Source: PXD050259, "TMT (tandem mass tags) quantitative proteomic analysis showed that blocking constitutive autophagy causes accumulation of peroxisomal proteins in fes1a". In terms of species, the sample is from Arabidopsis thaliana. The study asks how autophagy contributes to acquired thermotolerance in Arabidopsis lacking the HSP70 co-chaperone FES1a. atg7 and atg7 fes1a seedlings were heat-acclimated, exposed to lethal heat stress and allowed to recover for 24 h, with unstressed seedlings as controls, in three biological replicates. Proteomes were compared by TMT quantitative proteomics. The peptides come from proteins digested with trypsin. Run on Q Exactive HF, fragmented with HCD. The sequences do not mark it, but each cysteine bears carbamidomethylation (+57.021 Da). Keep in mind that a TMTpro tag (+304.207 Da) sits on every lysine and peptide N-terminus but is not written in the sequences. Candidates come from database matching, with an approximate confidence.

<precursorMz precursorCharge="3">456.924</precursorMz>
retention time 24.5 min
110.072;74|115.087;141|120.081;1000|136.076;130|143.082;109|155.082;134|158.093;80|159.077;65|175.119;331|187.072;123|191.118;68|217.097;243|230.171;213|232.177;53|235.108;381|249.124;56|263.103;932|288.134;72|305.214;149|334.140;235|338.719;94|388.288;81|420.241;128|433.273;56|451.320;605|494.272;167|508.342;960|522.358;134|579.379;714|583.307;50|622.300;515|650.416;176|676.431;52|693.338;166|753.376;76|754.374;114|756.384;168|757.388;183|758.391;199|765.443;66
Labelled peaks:
579.379	y(3)
451.320	y(1)
622.300	b(3)
693.338	b(4)
305.214	tag ion
522.358	y(2)
420.241	b(1)
338.719	y(4)^2
676.431	y(4)
Putative peptide: DSDAPGAK
How sure: 99%
Modifications: only the fixed ones; Molecular formula: C46[13C]14H99N11[15N]4O20; Calculated mass: 1367.7542 Da; Intensity explained: 28%; Protein: AT5g54940/MBG8_21 (MBG8.21, Q9FFT6); Protein's organism: Arabidopsis thaliana; Residues whose order the peaks leave open: S2-D3